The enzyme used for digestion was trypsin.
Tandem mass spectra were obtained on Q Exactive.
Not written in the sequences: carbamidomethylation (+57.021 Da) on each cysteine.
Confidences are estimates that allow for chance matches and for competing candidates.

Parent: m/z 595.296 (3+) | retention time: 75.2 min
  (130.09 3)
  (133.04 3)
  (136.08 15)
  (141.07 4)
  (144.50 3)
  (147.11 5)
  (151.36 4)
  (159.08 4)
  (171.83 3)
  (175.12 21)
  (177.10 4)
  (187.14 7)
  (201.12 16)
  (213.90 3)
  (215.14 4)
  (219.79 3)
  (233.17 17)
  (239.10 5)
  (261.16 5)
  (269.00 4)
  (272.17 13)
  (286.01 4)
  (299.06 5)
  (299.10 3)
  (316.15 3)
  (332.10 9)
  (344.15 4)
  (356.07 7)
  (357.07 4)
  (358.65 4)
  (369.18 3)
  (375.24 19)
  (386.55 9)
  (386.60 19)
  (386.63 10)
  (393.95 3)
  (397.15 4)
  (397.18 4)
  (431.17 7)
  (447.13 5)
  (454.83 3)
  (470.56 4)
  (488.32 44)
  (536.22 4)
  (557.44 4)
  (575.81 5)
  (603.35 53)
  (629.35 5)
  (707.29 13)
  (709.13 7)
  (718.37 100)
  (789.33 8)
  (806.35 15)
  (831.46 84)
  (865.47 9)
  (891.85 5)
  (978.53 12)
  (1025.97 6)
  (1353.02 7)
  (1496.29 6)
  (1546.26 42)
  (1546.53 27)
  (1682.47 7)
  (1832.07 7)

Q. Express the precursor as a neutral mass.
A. It is 1782.866 Da, since (m/z − 1.00728) × 3 gives that value.

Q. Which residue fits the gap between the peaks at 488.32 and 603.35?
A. It works out to 115.03, which fits aspartate (D) (residue mass 115.03).

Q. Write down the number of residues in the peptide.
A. Residue count: 15.

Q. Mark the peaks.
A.
175.12: y1
375.24: y3
488.32: y4
603.35: y5
718.37: y6
831.46: y7
978.53: y8
261.16: b2
536.22: b4
707.29: b6
806.35: b7
789.33: b7-NH3
233.17: a2
201.12: int LS
316.15: int DLS
332.10: int CGN
344.15: int IDD
431.17: int CGNV
447.13: int DCGN
133.04: imm C(cam)

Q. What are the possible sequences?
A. LFDCGNVFIDDLSLR - 0.99

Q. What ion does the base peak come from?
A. The ion y6 gives the peak at m/z 718.37; it corresponds to the last 6 residues (DDLSLR), charge 1+.

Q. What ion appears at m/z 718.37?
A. m/z 718.37 is due to y6, that is, the last 6 residues (DDLSLR), charge 1+.